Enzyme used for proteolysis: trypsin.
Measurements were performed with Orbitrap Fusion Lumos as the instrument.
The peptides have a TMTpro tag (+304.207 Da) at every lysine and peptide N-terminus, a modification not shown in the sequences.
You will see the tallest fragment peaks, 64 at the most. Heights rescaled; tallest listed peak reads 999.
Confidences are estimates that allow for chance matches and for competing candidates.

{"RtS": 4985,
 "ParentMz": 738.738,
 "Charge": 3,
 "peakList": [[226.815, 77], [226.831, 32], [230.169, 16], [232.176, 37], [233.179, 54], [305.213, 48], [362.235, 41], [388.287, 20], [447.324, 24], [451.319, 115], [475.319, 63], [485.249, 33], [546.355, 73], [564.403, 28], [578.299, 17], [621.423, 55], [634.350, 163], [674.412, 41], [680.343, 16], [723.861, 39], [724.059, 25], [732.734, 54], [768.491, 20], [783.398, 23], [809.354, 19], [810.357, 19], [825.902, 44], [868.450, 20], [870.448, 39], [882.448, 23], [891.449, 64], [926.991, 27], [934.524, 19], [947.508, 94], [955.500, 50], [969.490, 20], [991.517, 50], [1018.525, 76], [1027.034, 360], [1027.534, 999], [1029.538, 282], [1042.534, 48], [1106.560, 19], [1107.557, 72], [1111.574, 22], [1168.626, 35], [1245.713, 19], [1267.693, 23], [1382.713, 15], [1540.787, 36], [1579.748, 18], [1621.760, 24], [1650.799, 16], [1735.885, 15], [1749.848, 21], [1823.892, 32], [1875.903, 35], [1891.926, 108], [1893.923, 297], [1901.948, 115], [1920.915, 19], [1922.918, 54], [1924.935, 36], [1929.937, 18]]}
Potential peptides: unidentified
Precursor neutral mass: 2213.192 Da